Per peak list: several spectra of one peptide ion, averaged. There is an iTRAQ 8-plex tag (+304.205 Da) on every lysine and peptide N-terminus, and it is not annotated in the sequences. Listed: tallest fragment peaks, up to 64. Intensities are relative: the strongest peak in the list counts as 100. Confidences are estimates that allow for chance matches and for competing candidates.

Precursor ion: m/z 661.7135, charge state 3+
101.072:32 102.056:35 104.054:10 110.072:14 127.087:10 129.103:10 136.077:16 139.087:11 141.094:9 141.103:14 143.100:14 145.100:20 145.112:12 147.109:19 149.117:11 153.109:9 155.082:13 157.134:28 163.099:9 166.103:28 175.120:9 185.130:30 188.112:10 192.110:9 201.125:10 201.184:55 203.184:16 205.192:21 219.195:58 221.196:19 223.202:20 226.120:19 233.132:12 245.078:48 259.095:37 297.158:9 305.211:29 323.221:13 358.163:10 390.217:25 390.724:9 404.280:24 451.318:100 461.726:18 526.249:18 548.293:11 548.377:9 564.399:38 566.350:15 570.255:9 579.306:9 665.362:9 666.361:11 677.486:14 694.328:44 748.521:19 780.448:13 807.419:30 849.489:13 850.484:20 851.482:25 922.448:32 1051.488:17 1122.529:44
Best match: Q[Gln->pyro-Glu]YDIN[Deamidated]EAIALLK 0.99
Modifications: cyclisation to pyroglutamate on Q1 and deamidation on N5
Chemical formula: C77[13C]14H147N19[15N]2O27
Share of listed intensity explained: 33%
Protein match: Large ribosomal subunit protein uL1 (rplA, P0A7L0)
Protein's organism: Escherichia coli
Marked peaks: y(1) = 451.318; b(7) = 1122.529; b(3) = 694.328; y(2) = 564.399; Imm-E = 102.056; b(5) = 922.448; b(4) = 807.419; intact tag = 305.211; y(4) = 748.521; b(6) = 1051.488; Imm-Y = 136.077; y(3) = 677.486; int IN[Deamidated]E = 358.163; b(2) = 579.306

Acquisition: Source organism: Escherichia coli. Fragmentation was carried out by HCD.